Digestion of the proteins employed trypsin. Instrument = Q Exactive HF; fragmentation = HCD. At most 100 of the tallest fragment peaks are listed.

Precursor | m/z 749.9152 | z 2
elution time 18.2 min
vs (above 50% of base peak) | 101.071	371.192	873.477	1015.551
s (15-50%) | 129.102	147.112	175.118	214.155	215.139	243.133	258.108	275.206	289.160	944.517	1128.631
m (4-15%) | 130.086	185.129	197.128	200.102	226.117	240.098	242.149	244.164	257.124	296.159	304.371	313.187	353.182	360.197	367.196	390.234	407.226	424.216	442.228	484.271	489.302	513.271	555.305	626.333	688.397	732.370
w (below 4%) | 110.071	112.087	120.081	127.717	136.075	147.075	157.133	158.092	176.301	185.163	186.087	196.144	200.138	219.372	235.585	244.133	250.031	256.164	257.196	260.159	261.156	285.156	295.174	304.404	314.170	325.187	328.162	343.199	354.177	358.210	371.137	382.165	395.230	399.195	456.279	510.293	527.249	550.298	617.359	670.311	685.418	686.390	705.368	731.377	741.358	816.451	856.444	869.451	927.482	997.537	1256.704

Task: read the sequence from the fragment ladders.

Precursor record: m/z 749.9152 | charge 2+ | neutral mass 1497.816 Da.

y series, C-terminal end first, starting from the mass of water plus a proton (19.018):
y1 147.112: +128.094 = K
y2 275.206: +128.094 = K
y3 390.234: +115.028 = D
y4 489.302: +99.068 = V
y5 617.359: +128.057 = Q
y6 688.397: +71.038 = A
y7 816.451: +128.054 = Q
y8 873.477: +57.026 = G
y9 944.517: +71.040 = A
y10 1015.551: +71.034 = A
y11 1128.631: +113.080 = L/I
Intact peptide (MH+) less the final y ion: 370.19 = unidentified residues

b ions read from the N-terminal end; the starting point is a proton (1.007):
b2 243.133: +242.126 = a gap, perhaps E + L/I, or K + N
b3 371.192: +128.059 = Q
b4 484.271: +113.079 = L/I

Sequence with mass gaps: {242.126}QLAAGQAQVDKK. L is written for L/I.

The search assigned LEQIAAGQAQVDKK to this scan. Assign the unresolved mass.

LE weighs 242.127, for the gap of 242.126.
The whole peptide comes to 1497.815 Da, against 1497.816 measured.

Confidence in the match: 0.99
Interpreted peaks: 101.071 (Q immonium) | 129.102 (y1-H2O) | 130.086 (y1-NH3) | 147.112 (y1) | 157.133 (internal-IA-CO) | 158.092 (internal-GQ-CO) | 185.129 (internal-IA) | 186.087 (internal-GQ) | 200.102 (internal-QA) | 214.155 (internal-QI-CO) | 215.139 (a2) | 240.098 (internal-EQ-H2O) | 242.149 (internal-QI) | 243.133 (b2) | 256.164 (internal-IAA) | 257.124 (internal-AGQ) | 257.196 (y2-H2O) | 258.108 (internal-EQ) | 275.206 (y2) | 313.187 (internal-QIA) | 328.162 (internal-QAQ) | 343.199 (a3) | 353.182 (b3-H2O) | 371.192 (b3) | 390.234 (y3) | 442.228 (internal-EQIA) | 456.279 (a4) | 484.271 (b4) | 489.302 (y4) | 617.359 (y5) | 688.397 (y6) | 816.451 (y7) | 856.444 (y8-NH3) | 873.477 (y8) | 927.482 (y9-NH3) | 944.517 (y9) | 997.537 (y10-H2O) | 1015.551 (y10) | 1128.631 (y11)